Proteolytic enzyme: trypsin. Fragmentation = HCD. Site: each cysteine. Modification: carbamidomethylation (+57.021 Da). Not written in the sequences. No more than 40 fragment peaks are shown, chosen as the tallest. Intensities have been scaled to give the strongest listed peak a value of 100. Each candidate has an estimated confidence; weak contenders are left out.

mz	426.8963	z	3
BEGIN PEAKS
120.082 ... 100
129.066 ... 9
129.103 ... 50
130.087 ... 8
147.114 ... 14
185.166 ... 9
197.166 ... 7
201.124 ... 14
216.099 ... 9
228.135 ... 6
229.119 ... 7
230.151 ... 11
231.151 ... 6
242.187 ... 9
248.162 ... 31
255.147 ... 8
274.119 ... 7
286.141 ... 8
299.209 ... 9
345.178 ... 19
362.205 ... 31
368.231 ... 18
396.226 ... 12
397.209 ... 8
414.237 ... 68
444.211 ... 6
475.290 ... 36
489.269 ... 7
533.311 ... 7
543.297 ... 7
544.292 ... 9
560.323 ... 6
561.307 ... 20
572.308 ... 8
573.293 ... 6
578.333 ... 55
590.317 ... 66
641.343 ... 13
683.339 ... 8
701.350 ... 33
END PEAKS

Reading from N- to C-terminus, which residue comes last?
It is lysine (K).

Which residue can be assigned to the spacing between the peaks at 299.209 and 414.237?
The observed gap, 115.028, agrees with the residue mass of aspartate (D), 115.027.

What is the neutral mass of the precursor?
1277.667 Da, calculated as (m/z − 1.00728) × 3.

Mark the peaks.
120.082 = imm F, 129.103 = y1-H2O, 130.087 = y1-NH3, 147.114 = y1, 201.124 = int(DL-CO), 216.099 = int(NT), 228.135 = int(LN), 229.119 = int(DL), 230.151 = y2-H2O, 242.187 = b2, 248.162 = y2, 286.141 = int(LGD), 299.209 = b3, 362.205 = y3, 396.226 = b4-H2O, 397.209 = b4-NH3, 414.237 = b4, 444.211 = int(DLNT), 475.290 = y4, 533.311 = a5, 543.297 = b5-H2O, 561.307 = b5, 572.308 = y5-H2O, 573.293 = y5-NH3, 590.317 = y5, 701.350 = y6-NH3

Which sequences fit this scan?
#1 KLGDFQDLNTK, almost certain, 99%

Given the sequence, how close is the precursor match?
Theoretical m/z = 426.8945, thus error = +4.3 ppm.